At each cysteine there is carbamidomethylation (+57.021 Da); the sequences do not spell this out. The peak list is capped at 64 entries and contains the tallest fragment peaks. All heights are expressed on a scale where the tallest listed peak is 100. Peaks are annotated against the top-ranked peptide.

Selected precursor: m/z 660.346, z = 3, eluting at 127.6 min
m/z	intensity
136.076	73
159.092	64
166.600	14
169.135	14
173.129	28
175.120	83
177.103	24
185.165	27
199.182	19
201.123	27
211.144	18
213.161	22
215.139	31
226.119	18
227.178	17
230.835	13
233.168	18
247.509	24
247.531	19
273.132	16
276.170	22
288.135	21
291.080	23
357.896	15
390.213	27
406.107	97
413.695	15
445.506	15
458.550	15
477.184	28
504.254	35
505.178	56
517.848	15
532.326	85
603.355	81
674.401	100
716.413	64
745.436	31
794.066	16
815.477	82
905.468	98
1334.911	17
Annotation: 175.12 [y1+ +R], 532.33 [y4+ +PLF], 674.40 [y6+ +AA], 745.44 [y7+ +A], 905.47 [y8+ +C], 159.09 [immonium W]
Best candidate: AGEWVGFTLLCAAAPLFR (confidence 90%)
Modifications: only the fixed ones | Monoisotopic mass: 1978.0135 Da | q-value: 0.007 | Protein match: Peroxisomal leader peptide-processing protease (TYSND1, Q2T9J0) | Location: 287-304 | Organism: Homo sapiens

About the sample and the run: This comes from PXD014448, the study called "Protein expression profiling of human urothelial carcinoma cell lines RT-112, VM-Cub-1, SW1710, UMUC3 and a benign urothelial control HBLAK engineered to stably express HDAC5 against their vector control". In terms of species, the sample is from Homo sapiens. Experimental condition: strain: RT-112; material: cultured cells; genotype: HDAC5 overexpression (lentiviral); health: urothelial carcinoma; medium: DMEM GlutaMAX with 10% fetal calf serum. The sample was digested using trypsin. Acquisition details: instrument Q Exactive, fragmentation HCD.